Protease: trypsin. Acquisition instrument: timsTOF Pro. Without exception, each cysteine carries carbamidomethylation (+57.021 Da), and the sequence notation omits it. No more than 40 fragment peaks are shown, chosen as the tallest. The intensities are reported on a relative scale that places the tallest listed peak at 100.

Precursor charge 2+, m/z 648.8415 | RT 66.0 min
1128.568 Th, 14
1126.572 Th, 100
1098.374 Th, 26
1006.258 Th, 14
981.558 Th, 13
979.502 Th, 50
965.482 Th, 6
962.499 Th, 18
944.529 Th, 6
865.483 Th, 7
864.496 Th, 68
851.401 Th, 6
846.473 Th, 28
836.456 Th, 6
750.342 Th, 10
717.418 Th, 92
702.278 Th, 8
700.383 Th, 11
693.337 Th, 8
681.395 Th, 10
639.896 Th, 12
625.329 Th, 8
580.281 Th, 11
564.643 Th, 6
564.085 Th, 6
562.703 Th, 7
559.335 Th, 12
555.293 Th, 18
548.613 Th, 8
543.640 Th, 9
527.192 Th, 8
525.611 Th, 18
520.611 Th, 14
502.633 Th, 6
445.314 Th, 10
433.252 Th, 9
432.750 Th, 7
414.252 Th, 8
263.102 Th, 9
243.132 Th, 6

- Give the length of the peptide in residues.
  12 residues.

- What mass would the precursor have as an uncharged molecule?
  The value is 1295.668 Da, the product of (m/z − 1.00728) and 2.

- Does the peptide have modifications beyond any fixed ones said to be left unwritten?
  Nope.

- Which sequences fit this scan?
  {"GLFDFASNLGKK": "99%"}

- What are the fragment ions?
  1126.572 → y10
717.418 → y7
864.496 → y8
979.502 → y9
846.473 → y8-H2O
962.499 → y9-NH3
555.293 → y10-NH3++
580.281 → b5
445.314 → y4
263.102 → int. FD
432.750 → y8++
965.482 → b9